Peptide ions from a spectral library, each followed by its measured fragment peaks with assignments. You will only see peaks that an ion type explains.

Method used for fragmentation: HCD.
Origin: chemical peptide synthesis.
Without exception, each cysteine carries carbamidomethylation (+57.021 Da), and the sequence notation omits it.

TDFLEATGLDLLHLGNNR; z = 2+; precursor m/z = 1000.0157
120.08 58 F immonium
175.12 24 y1
217.08 32 b2
233.16 13 int(FL-CO)
243.13 8 int(LE)
261.16 18 int(FL)
263.10 8 int(DF)
289.16 7 y2
336.15 7 a3
364.15 100 b3
390.20 9 int(FLE)
449.24 9 a4
459.23 9 b4-H2O
460.23 66 y4
477.24 19 b4
573.31 50 y5
578.28 10 a5
588.26 12 b5-H2O
606.28 22 b5
611.34 7 y11 2+
649.32 8 a6
659.31 7 b6-H2O
661.86 14 y12 2+
677.31 19 b6
693.34 8 y6-NH3
697.38 16 y13 2+
710.37 92 y6
761.90 14 y14 2+
818.44 12 y15 2+
823.45 43 y7
891.99 19 y16 2+
936.53 56 y8
1051.57 66 y9
1164.65 28 y10
1204.65 9 y11-NH3
1221.67 98 y11
1305.70 8 y12-NH3
1322.72 99 y12
1375.74 8 y13-H2O
1393.75 84 y13
1426.73 12 b13
1504.79 11 y14-H2O
1522.80 54 y14
1635.88 8 y15
Confidence: 99%